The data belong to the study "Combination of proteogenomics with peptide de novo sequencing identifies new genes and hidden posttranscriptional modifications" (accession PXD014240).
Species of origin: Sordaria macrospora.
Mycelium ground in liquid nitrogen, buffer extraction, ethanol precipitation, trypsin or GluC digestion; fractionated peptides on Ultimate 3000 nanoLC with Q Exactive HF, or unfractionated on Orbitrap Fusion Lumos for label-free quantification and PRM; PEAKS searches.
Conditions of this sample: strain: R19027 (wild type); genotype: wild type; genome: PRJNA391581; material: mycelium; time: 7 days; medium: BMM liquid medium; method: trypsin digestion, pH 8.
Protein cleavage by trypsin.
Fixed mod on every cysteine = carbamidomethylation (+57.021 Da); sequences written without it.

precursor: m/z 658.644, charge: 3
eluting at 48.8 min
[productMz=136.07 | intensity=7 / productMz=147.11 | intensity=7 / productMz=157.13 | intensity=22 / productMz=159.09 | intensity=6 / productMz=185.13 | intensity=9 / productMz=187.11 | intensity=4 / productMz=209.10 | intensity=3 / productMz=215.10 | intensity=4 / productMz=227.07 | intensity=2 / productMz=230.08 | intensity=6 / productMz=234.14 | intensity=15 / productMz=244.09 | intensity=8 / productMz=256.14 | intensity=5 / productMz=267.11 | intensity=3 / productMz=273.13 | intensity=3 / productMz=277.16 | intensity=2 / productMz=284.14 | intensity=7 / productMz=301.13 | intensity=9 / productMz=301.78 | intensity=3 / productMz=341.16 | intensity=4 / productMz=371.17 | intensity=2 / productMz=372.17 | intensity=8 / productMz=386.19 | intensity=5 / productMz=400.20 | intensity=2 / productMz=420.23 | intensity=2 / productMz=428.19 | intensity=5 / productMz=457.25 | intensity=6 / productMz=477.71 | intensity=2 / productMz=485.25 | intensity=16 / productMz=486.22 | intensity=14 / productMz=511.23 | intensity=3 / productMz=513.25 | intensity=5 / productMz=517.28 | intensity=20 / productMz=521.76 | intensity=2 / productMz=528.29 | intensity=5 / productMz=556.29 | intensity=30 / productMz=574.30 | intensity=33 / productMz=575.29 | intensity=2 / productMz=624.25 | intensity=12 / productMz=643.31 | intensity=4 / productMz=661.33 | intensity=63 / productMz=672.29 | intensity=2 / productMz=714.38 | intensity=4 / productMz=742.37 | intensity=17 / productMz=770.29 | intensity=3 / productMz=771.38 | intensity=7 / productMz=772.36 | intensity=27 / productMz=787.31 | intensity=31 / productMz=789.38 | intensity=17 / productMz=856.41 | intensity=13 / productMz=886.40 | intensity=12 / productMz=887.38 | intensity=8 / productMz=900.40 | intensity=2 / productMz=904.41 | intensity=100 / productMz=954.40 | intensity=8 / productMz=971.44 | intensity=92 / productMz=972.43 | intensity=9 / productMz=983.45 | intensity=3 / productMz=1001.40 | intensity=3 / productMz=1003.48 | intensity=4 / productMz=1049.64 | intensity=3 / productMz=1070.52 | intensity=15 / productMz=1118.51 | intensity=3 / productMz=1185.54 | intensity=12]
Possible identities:
#1 ALYHAWNDVDQSGPWSK [99%]
Modified residues: none
Elemental formula: C90H124N24O27
Calculated monoisotopic mass: 1972.9068 Da
Backbone bonds with an ion: 14 of 16
Neutral mass: 1972.910 Da
Assigned peaks: 147.11 -> y1 +K | 234.14 -> y2 +S | 420.23 -> y3 +W | 517.28 -> y4 +P | 574.30 -> y5 +G | 661.33 -> y6 +S | 789.38 -> y7 +Q | 904.41 -> y8 +D | 1003.48 -> y9 +V | 1118.51 -> y10 +D | 185.13 -> b2 +AL | 485.25 -> b4 +YH | 556.29 -> b5 +A | 742.37 -> b6 +W | 856.41 -> b7 +N | 971.44 -> b8 +D | 486.22 -> b8++ | 1070.52 -> b9 +V | 1185.54 -> b10 +D | 643.31 -> y6-H2O | 771.38 -> y7-H2O | 772.36 -> y7-NH3 | 386.19 -> y7-H2O++ | 886.40 -> y8-H2O | 887.38 -> y8-NH3 | 954.40 -> b8-NH3 | 477.71 -> b8-NH3++ | 157.13 -> a2 | 457.25 -> a4 | 528.29 -> a5 | 714.38 -> a6 | 187.11 -> int(DV-CO) | 209.10 -> int(HA) | 215.10 -> int(DV) | 230.08 -> int(ND) | 244.09 -> int(DQ) | 256.14 -> int(PW-CO) | 273.13 -> int(YH-CO) | 277.16 -> int(LY) | 284.14 -> int(PW) | 301.13 -> int(YH) | 341.16 -> int(GPW) | 371.17 -> int(PWS) | 372.17 -> int(YHA) | 428.19 -> int(SGPW) | 136.07 -> imm(Y) | 159.09 -> imm(W)